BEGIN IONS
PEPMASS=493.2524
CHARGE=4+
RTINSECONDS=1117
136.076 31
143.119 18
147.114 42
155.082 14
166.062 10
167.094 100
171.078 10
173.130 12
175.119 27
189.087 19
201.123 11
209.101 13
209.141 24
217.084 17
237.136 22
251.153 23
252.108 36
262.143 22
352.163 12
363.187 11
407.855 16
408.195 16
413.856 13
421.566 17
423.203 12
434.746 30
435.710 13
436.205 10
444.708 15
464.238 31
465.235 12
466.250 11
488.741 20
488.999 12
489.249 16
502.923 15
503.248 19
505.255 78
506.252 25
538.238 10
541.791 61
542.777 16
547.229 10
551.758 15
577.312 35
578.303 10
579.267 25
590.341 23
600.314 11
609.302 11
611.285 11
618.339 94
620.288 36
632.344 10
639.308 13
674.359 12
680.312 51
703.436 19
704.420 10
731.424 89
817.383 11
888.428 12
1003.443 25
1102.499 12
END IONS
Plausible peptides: {"H(+57.02)GPVGLLHVDAHTDTTDK": 0.45, "(+57.02)-HGPVGLLHVDAHTDTTDK": 0.30}
The peaks do not settle the modification site.
Ion assignments for the first candidate: 147.114 y(1) | 262.143 y(2) | 363.187 y(3) | 464.238 y(4) | 579.267 y(5) | 680.312 y(6) | 817.383 y(7) | 444.708 y(8)^2+ | 1003.443 y(9) | 1102.499 y(10) | 551.758 y(10)^2+ | 620.288 y(11)^2+ | 413.856 y(11)^3+ | 489.249 y(13)^3+ | 252.108 b(2) | 505.255 b(5) | 618.339 b(6) | 731.424 b(7) | 434.746 b(8)^2+ | 541.791 b(10)^2+ | 577.312 b(11)^2+ | 502.923 b(14)^3+ | 435.710 y(8)-18^2+ | 611.285 y(11)-18^2+ | 167.094 a(1) | 590.341 a(6) | 488.741 precursor-18^4+ | 488.999 precursor-17^4+ | 155.082 internal GP | 189.087 internal TD-28 | 209.141 internal HV-28 | 217.084 internal TD | 237.136 internal HV | 251.153 internal LH | 352.163 internal HVD | 423.203 internal HVDA

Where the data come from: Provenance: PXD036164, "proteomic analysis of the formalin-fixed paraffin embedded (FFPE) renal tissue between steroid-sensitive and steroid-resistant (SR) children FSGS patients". Organism: Homo sapiens. Recorded for this sample: material: kidney biopsy, formalin-fixed paraffin-embedded; clinical group: focal segmental glomerulosclerosis (children). Protease: trypsin. The measurements used Q Exactive HF as the mass spectrometer and HCD for fragmentation.